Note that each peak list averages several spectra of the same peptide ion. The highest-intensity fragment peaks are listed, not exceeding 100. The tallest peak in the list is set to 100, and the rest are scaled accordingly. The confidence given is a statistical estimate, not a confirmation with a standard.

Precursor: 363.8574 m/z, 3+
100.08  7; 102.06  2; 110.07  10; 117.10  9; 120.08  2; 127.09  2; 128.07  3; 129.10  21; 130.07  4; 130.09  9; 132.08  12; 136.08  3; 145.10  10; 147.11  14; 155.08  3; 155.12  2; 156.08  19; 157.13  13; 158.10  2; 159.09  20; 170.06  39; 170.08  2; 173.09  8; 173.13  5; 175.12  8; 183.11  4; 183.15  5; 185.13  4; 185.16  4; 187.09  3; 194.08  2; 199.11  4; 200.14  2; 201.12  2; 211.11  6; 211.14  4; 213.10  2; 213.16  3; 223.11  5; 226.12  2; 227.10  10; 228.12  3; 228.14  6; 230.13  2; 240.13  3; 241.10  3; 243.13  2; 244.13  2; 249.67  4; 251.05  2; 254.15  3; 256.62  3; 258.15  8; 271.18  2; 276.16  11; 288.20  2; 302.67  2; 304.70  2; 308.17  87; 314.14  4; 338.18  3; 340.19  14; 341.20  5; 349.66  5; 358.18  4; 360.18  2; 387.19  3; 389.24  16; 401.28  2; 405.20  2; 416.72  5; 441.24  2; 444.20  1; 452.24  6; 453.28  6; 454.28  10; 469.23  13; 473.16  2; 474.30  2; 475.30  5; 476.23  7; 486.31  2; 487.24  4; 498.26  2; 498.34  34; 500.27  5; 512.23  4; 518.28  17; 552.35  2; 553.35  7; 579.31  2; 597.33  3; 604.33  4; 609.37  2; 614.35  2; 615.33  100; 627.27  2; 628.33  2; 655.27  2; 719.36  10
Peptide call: WALDKAEEK - 99%
Mods: none
Formula: C49H76N12O16
Monoisotopic mass: 1088.5502 Da
Share of listed intensity explained: 18%
Order not fixed by the main ion series: none
Assignments: imm(E) (102.06), y(1)-18 (129.10), y(2)-17^2 (130.07), y(1)-17 (130.09), y(1) (147.11), imm(W) (159.09), a(2) (230.13), y(2)-18 (258.15), y(2) (276.16), y(5)^2 (302.67), parent-17^3 (358.18), y(6)^2 (360.18), y(3)-18 (387.19), y(3) (405.20), y(7)^2 (416.72), y(8)^2 (452.24), y(4) (476.23), y(5) (604.33), y(6) (719.36)

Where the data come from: Organism: Escherichia coli. Fragmentation type: HCD.